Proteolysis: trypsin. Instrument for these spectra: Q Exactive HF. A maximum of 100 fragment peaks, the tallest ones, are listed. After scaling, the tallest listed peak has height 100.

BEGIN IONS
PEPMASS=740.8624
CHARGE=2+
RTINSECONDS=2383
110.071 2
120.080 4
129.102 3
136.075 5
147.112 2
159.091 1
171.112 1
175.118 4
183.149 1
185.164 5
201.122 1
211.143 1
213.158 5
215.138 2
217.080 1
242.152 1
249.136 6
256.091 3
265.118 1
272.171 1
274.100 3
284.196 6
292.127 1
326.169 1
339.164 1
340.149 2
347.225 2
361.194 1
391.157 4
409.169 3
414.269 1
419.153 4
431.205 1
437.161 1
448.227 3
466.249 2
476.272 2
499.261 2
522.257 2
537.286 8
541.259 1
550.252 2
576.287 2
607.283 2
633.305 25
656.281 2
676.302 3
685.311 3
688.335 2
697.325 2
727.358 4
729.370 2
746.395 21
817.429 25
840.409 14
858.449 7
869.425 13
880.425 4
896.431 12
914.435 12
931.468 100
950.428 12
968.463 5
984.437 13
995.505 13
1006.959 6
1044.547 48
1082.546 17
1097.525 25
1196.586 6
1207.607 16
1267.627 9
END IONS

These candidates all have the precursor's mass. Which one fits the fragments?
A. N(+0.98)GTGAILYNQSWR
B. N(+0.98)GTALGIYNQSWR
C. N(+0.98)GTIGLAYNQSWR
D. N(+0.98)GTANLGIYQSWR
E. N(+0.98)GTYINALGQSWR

(E)
The counts of b and y ions that match are 6 for A, 6 for B, 6 for C, 6 for D and 14 for E.

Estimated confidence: 98%
Matched peaks: y1 = 175.12, y2 = 361.19, y3 = 448.23, y4 = 576.29, y5 = 633.31, y6 = 746.40, y7 = 817.43, y8 = 931.47, y8^2 = 466.25, y9 = 1044.55, y10 = 1207.61, b3 = 274.10, b4 = 437.16, b5 = 550.25, y3-17 = 431.21, y6-17 = 729.37, y8-17 = 914.44, b3-18 = 256.09, b4-18 = 419.15, a4 = 409.17, internal LG = 171.11, internal TY = 265.12, immonium Y = 136.08, immonium W = 159.09